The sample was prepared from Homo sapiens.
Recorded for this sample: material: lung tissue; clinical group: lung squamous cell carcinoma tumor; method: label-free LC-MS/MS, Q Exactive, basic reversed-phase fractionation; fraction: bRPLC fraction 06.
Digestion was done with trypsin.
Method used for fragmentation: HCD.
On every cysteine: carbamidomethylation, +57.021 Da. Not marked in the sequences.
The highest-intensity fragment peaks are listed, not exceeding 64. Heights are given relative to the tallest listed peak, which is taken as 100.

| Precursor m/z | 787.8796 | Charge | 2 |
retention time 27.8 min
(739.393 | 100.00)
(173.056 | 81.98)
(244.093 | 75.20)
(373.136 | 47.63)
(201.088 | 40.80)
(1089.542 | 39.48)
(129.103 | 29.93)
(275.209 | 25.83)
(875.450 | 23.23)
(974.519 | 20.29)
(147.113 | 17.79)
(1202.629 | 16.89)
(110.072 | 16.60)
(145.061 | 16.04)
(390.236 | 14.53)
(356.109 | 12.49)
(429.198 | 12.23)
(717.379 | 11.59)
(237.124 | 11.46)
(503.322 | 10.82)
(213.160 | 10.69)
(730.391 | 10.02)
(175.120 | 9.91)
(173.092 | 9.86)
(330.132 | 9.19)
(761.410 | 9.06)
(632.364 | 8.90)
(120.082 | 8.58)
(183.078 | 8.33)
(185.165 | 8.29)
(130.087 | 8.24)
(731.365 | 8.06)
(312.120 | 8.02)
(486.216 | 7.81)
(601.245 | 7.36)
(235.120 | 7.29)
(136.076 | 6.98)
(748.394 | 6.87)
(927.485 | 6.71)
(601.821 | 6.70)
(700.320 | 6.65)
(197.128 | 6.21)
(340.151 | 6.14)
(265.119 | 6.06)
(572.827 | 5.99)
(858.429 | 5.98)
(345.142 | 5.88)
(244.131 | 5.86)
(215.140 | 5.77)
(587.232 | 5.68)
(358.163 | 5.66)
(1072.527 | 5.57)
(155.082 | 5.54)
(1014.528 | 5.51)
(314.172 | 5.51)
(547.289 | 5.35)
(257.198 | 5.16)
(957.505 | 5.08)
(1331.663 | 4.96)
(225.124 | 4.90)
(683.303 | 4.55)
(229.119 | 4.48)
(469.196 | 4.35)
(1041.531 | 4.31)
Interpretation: [Carbamyl]-EAELDVNEELDKK
Confidence: 99%
Modified residues: carbamylation on the N-terminus
Monoisotopic mass: 1573.7471 Da
Precursor mass error: -1.6 ppm
Matched intensity: 65%
Bonds covered: 12 of 12
Protein: Platelet-activating factor acetylhydrolase IB subunit beta (PAFAH1B1, P43034)
Species: Homo sapiens
Peak assignments:
173.056  b1
244.093  b2
373.136  b3
201.088  internal-AE
1089.542  y9
129.103  y1-H2O
275.209  y2
875.450  y7
974.519  y8
147.113  y1
1202.629  y10
145.061  a1
390.236  y3
429.198  internal-AELD
503.322  y4
173.092  internal-AE-CO
761.410  y6
632.364  y5
183.078  internal-AE-H2O
130.087  y1-NH3
486.216  b4
601.245  b5
601.821  y10(2+)
700.320  b6
340.151  internal-ELD-H2O
858.429  y7-NH3
345.142  a3
244.131  internal-DK
358.163  internal-ELD
1072.527  y9-NH3
314.172  internal-AEL
257.198  y2-H2O
1331.663  y11
229.119  internal-LD